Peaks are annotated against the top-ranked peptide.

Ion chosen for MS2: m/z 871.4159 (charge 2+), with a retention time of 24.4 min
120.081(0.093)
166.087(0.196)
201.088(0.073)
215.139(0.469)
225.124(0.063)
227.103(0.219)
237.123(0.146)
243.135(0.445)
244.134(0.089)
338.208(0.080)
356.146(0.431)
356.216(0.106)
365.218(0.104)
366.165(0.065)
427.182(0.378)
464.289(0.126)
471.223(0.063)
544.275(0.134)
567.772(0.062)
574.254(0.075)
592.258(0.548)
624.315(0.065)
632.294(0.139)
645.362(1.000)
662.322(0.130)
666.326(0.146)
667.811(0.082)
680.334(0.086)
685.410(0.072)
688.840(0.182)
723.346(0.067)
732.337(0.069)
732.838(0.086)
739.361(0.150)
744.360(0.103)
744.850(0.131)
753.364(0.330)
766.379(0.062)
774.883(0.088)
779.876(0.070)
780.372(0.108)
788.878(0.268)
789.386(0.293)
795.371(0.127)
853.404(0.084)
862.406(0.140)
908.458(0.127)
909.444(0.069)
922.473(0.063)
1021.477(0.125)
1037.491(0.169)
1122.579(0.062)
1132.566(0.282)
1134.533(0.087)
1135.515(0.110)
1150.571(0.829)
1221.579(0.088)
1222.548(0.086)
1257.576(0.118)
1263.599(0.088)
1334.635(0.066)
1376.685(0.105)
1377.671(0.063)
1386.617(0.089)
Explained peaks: y1 +F = 166.087 | y2 +A = 237.123 | y3 +E = 366.165 | y5 +PE = 592.258 | y11 = 1257.576 | y12 +E = 1386.617 | b2 +EI = 243.135 | b3 +L = 356.216 | b8 = 922.473 | b9 +D = 1037.491 | b10 +L = 1150.571 | b11 2+ +P = 624.315 | b12 +E = 1376.685 | b12 2+ = 688.840 | b13 2+ +E = 753.364 | b14 2+ +A = 788.878 | y5-H2O = 574.254 | b2-H2O = 225.124 | b3-H2O = 338.208 | b10-H2O = 1132.566 | b12-NH3 2+ = 680.334 | b13-H2O 2+ = 744.360 | b13-NH3 2+ = 744.850 | b14-H2O 2+ = 779.876 | b14-NH3 2+ = 780.372 | a2 = 215.139 | a10 = 1122.579 | prec-H2O 2+ = 862.406 | int(EA) = 201.088 | int(PE) = 227.103 | int(PEE) = 356.146 | int(PEEA) = 427.182 | immonium F = 120.081 | b14 2+ isotope = 789.386
Possible identities:
1. EILEGKHDDLPEEAF | 99%
Intensity explained: 64%; Backbone bonds with an ion: 10 of 14

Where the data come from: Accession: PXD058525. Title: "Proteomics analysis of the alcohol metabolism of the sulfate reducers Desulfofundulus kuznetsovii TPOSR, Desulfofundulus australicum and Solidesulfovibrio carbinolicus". Sample details: organism: Desulfofundulus kuznetsovii; strain: TPOSR; material: cells; genotype: wild type; treatment: electron donor: butanol; dose: 5 mM; medium: sulfate basal medium with cobalt and vitamin B12; time: mid-exponential phase; setting: 55 °C. Proteins were proteolysed with trypsin. MS2 spectra: HCD, acquired on Orbitrap Exploris 480.